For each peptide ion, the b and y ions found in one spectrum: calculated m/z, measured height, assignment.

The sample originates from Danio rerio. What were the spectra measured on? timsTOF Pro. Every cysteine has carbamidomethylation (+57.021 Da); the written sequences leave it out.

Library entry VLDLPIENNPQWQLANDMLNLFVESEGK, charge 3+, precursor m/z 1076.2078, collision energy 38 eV
<pre>
1. m/z 328.187: 55 b3
2. m/z 333.177: 16 y3
3. m/z 420.209: 82 y4
4. m/z 441.271: 70 b4
5. m/z 538.324: 55 b5
6. m/z 549.251: 75 y5
7. m/z 648.320: 39 y6
8. m/z 651.408: 37 b6
9. m/z 748.359: 34 y13(2+)
10. m/z 780.450: 41 b7
11. m/z 783.877: 100 y14(2+)
12. m/z 795.388: 14 y7
13. m/z 840.419: 80 y15(2+)
14. m/z 894.493: 21 b8
15. m/z 904.448: 26 y16(2+)
16. m/z 908.472: 49 y8
17. m/z 1008.536: 14 b9
18. m/z 1022.515: 68 y9
19. m/z 1061.517: 30 y18(2+)
20. m/z 1110.044: 26 y19(2+)
21. m/z 1135.599: 13 y10
22. m/z 1233.647: 25 b11
23. m/z 1266.640: 13 y11
24. m/z 1288.608: 58 y22(2+)
25. m/z 1345.150: 24 y23(2+)
26. m/z 1393.676: 14 y24(2+)
</pre>

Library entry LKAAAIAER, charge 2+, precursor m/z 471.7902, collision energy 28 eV
<pre>
1. m/z 242.186: 5 b2
2. m/z 304.162: 3 y2
3. m/z 313.223: 10 b3
4. m/z 375.199: 11 y3
5. m/z 384.261: 6 b4
6. m/z 455.298: 6 b5
7. m/z 488.283: 12 y4
8. m/z 559.320: 14 y5
9. m/z 568.382: 6 b6
10. m/z 630.357: 26 y6
11. m/z 701.394: 100 y7
12. m/z 768.461: 6 b8
13. m/z 829.489: 15 y8
</pre>

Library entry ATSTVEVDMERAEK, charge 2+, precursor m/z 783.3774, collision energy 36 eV
<pre>
1. m/z 347.193: 17 y3
2. m/z 361.172: 17 b4
3. m/z 460.240: 45 b5
4. m/z 503.294: 27 y4
5. m/z 589.283: 57 b6
6. m/z 632.336: 69 y5
7. m/z 688.351: 8 b7
8. m/z 763.377: 52 y6
9. m/z 803.378: 20 b8
10. m/z 878.404: 31 y7
11. m/z 977.472: 28 y8
12. m/z 1106.515: 100 y9
13. m/z 1205.583: 14 y10
14. m/z 1290.599: 7 b12
15. m/z 1306.631: 15 y11
</pre>

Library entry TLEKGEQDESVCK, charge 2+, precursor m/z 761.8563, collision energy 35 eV
<pre>
1. m/z 307.143: 62 y2
2. m/z 344.182: 95 b3
3. m/z 406.212: 18 y3
4. m/z 472.277: 44 b4
5. m/z 493.244: 73 y4
6. m/z 529.298: 58 b5
7. m/z 622.286: 91 y5
8. m/z 658.341: 62 b6
9. m/z 737.313: 76 y6
10. m/z 786.399: 71 b7
11. m/z 865.372: 22 y7
12. m/z 901.426: 24 b8
13. m/z 994.415: 20 y8
14. m/z 1051.436: 100 y9
15. m/z 1179.531: 24 y10
16. m/z 1216.569: 22 b11
17. m/z 1308.574: 80 y11
</pre>

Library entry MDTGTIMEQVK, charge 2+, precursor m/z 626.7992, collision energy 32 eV
<pre>
1. m/z 246.181: 45 y2
2. m/z 247.075: 100 b2
3. m/z 348.122: 75 b3
4. m/z 374.240: 10 y3
5. m/z 405.144: 55 b4
6. m/z 503.282: 21 y4
7. m/z 506.192: 24 b5
8. m/z 619.276: 34 b6
9. m/z 634.323: 83 y5
10. m/z 747.407: 53 y6
11. m/z 848.455: 31 y7
12. m/z 905.476: 44 y8
13. m/z 1006.524: 75 y9
14. m/z 1121.551: 24 y10
</pre>

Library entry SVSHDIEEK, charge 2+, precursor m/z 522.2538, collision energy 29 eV
<pre>
1. m/z 274.140: 12 b3
2. m/z 276.155: 51 y2
3. m/z 405.198: 39 y3
4. m/z 411.199: 10 b4
5. m/z 518.282: 37 y4
6. m/z 526.226: 100 b5
7. m/z 633.309: 97 y5
8. m/z 639.310: 75 b6
9. m/z 768.352: 47 b7
10. m/z 770.368: 75 y6
11. m/z 857.400: 77 y7
12. m/z 897.395: 46 b8
13. m/z 956.468: 43 y8
</pre>

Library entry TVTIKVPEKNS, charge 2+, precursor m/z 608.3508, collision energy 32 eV
<pre>
1. m/z 201.123: 4 b2
2. m/z 220.093: 14 y2
3. m/z 302.171: 99 b3
4. m/z 348.188: 46 y3
5. m/z 415.255: 24 b4
6. m/z 477.230: 11 y4
7. m/z 543.350: 23 b5
8. m/z 574.283: 100 y5
9. m/z 642.419: 52 b6
10. m/z 673.352: 44 y6
11. m/z 739.471: 16 b7
12. m/z 801.446: 27 y7
13. m/z 868.514: 8 b8
14. m/z 914.531: 21 y8
15. m/z 996.609: 3 b9
16. m/z 1015.578: 12 y9
</pre>

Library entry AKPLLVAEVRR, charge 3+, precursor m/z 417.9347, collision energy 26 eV
<pre>
1. m/z 200.139: 6 b2
2. m/z 215.648: 11 y3(2+)
3. m/z 315.688: 11 y5(2+)
4. m/z 365.222: 12 y6(2+)
5. m/z 421.764: 33 y7(2+)
6. m/z 430.288: 13 y3
7. m/z 478.306: 58 y8(2+)
8. m/z 526.832: 100 y9(2+)
9. m/z 539.343: 5 b10(2+)
10. m/z 559.331: 10 y4
11. m/z 630.368: 21 y5
12. m/z 729.437: 16 y6
13. m/z 842.521: 8 y7
14. m/z 955.605: 5 y8
</pre>